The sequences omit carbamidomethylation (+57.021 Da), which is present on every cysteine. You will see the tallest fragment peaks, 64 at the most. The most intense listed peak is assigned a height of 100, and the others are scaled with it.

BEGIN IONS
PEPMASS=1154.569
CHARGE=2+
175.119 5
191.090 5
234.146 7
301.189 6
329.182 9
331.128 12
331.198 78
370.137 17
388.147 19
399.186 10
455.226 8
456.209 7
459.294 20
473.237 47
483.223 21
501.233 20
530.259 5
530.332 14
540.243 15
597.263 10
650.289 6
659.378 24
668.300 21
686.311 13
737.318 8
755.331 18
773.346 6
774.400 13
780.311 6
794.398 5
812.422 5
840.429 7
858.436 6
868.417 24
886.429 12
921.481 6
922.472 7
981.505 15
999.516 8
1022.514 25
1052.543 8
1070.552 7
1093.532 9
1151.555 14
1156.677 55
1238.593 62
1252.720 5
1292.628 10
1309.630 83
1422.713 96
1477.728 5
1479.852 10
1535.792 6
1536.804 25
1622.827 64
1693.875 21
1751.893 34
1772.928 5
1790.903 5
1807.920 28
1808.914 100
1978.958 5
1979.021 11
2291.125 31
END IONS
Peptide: TGGDGIGGASILASETFDEAKPSK, high, 99%
Modified residues: none
Formula: C98H158N26O38
Backbone bonds with an ion: 18 of 23
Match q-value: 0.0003
Source protein: Phosphoribosylformylglycinamidine synthase subunit PurL (purL, A0ABY3Z3V4)
Protein positions: 222-245
Protein's organism: Streptomyces rimosus
Peak identities: 234.15: y2, 329.18: internal-EAK, 331.13: b4, 331.20: y3, 370.14: b5-H2O, 388.15: b5, 459.29: y4, 473.24: a6, 483.22: b6-H2O, 501.23: b6, 530.33: y5, 540.24: b7-H2O, 597.26: b8-H2O, 659.38: y6, 668.30: b9-H2O, 686.31: b9, 755.33: b10-H2O, 773.35: b10, 774.40: y7, 858.44: a11, 868.42: b11-H2O, 886.43: b11, 921.48: y8, 981.51: b12-H2O, 999.52: b12, 1022.51: y9, 1052.54: b13-H2O, 1070.55: b13, 1151.56: y10, 1238.59: y11, 1309.63: y12, 1422.71: y13, 1535.79: y14, 1622.83: y15, 1693.88: y16, 1790.90: y18-NH3, 1807.92: y18

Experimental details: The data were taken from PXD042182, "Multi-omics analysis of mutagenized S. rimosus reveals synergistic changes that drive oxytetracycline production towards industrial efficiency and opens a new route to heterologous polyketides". Origin (species): Streptomyces rimosus subsp. rimosus. Sample conditions: material: cells. Protease: trypsin. The instrument was Q Exactive HF. The peak lists were processed by MaxQuant, which moves fragments of known charge to their 1+ m/z.